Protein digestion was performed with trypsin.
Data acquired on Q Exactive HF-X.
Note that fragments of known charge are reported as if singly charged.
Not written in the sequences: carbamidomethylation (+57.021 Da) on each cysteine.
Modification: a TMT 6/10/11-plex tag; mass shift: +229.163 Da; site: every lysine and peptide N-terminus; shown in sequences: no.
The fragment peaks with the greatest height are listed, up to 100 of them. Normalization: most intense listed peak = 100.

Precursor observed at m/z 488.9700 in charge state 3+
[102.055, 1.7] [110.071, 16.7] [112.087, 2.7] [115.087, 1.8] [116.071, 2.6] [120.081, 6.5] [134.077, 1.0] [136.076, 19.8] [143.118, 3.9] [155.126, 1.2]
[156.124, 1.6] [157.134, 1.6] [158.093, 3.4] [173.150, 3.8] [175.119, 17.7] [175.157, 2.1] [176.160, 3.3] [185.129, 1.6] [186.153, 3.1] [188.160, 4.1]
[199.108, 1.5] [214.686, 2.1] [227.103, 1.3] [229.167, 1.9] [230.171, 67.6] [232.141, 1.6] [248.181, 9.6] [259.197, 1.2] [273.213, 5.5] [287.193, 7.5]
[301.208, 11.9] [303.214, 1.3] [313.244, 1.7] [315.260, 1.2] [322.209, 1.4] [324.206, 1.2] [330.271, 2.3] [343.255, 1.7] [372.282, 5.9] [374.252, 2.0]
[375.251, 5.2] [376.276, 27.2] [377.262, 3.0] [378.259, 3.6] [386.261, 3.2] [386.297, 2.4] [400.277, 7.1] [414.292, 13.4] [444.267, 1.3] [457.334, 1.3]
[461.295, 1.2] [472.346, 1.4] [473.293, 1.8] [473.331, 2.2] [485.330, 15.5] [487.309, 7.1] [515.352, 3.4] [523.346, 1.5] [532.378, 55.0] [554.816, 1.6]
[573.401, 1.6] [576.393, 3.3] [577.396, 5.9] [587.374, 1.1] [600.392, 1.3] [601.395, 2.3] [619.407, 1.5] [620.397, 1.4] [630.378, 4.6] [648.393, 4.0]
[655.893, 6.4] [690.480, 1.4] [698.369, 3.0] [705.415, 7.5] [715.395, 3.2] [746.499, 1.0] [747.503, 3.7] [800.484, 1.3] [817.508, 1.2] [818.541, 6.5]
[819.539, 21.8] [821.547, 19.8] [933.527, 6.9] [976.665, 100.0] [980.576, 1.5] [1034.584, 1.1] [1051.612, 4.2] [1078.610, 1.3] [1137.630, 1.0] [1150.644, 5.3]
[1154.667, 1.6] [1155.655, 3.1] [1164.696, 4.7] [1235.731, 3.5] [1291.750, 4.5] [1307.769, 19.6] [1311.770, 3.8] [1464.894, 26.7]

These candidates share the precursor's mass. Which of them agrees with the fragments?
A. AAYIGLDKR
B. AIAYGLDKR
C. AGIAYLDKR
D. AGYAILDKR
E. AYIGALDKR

Candidate B. Totals of matched b and y ions: 9 for A, 13 for B, 7 for C, 7 for D and 7 for E.

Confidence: 99%
Matched peaks: 175.119 y1, 532.378 y2, 324.206 y3++, 817.508 y5, 980.576 y6, 1051.612 y7, 1164.696 y8, 301.208 b1, 414.292 b2, 485.330 b3, 648.393 b4, 705.415 b5, 933.527 b7, 158.093 y1-NH3, 515.352 y2-NH3, 1034.584 y7-NH3, 630.378 b4-H2O, 800.484 b6-H2O, 273.213 a1, 386.297 a2, 457.334 a3, 620.397 a4, 1464.894 p, 112.087 imm R-NH3, 136.076 imm Y, 230.171 intact tag